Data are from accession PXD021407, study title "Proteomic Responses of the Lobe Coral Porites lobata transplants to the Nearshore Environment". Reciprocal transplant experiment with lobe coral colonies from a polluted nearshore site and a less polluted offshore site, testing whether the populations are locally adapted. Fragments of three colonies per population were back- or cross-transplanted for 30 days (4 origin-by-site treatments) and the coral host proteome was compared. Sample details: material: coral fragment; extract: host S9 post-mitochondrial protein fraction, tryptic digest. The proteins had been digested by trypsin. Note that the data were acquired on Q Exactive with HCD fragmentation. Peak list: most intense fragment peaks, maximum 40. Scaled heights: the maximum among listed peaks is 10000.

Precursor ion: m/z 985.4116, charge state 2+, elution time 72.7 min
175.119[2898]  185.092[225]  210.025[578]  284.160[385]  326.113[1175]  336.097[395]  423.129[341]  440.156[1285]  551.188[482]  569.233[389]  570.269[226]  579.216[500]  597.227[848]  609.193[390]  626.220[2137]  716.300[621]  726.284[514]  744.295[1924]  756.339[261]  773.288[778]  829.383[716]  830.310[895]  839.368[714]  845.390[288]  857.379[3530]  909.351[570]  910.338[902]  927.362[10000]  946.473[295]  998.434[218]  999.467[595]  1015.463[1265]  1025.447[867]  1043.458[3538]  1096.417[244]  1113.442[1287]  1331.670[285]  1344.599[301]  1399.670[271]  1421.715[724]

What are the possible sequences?
1) TGEDGHFLWPGFGENC[Trioxidation]R 0.90

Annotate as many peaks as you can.
175.12 -> y(1), 326.11 -> y(2), 423.13 -> y(3)-NH3, 440.16 -> y(3), 551.19 -> y(4)-H2O, 569.23 -> a(6), 579.22 -> b(6)-H2O, 597.23 -> b(6), 609.19 -> y(5)-NH3, 626.22 -> y(5), 716.30 -> a(7), 726.28 -> b(7)-H2O, 744.30 -> b(7), 773.29 -> y(6), 829.38 -> a(8), 830.31 -> y(7), 839.37 -> b(8)-H2O, 857.38 -> b(8), 909.35 -> y(8)-H2O, 910.34 -> y(8)-NH3, 927.36 -> y(8), 1015.46 -> a(9), 1025.45 -> b(9)-H2O, 1043.46 -> b(9), 1096.42 -> y(9)-NH3, 1113.44 -> y(9), 1344.60 -> b(12)

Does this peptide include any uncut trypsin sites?
None present.